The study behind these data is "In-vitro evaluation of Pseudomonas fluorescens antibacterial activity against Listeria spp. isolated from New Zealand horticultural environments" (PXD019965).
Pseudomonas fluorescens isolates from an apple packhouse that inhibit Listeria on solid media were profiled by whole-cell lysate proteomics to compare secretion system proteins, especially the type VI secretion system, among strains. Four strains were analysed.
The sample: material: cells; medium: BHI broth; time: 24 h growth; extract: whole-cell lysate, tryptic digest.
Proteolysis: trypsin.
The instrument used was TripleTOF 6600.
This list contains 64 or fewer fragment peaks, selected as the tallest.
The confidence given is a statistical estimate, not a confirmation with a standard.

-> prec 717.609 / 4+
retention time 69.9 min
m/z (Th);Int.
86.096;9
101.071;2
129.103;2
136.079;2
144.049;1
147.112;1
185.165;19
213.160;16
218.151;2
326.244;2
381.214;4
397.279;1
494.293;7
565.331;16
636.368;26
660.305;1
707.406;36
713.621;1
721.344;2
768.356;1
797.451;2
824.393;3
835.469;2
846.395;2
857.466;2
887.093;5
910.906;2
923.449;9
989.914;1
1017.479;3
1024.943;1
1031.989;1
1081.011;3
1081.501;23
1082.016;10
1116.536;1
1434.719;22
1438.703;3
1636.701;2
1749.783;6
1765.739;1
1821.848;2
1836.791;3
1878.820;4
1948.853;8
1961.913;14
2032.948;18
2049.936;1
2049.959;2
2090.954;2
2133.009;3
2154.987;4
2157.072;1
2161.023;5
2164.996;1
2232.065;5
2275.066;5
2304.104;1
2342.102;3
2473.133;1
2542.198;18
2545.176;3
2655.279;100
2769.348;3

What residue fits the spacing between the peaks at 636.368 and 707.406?
It works out to 71.038, which fits alanine (A) (residue mass 71.037).

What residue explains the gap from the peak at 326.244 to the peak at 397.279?
Between the peaks lies a gap of 71.035, matching alanine (A), for which the residue mass is 71.037.

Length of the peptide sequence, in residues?
It contains 27 residues.

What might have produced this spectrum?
{"VLLAEAYRESEEARGDGDAQAAAIYAK": 0.99}

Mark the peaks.
immonium L/I: 86.096
immonium Q: 101.071
y1-H2O: 129.103
immonium Y: 136.079
y1: 147.112
a2: 185.165
b2: 213.160
y2: 218.151
b3: 326.244
y3: 381.214
b4: 397.279
y4: 494.293
y5: 565.331
y6: 636.368
y7: 707.406
b22^3: 768.356
y23^3: 824.393
y8: 835.469
y26^3: 923.449
b20^2: 1081.011
b21^2: 1116.536
b18: 1961.913
b19: 2032.948
y20-NH3: 2090.954
a20: 2133.009
b20: 2161.023
b21: 2232.065
y22: 2342.102
y24: 2542.198
y25: 2655.279

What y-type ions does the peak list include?
y1, y2, y3, y4, y5, y6, y7, y8, y22, y23, y24, y25 and y26.

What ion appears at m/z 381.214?
Identity of m/z 381.214: y3 - the last 3 residues (YAK), charge 1+.

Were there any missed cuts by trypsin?
2, on the C-terminal side of R8 and R14.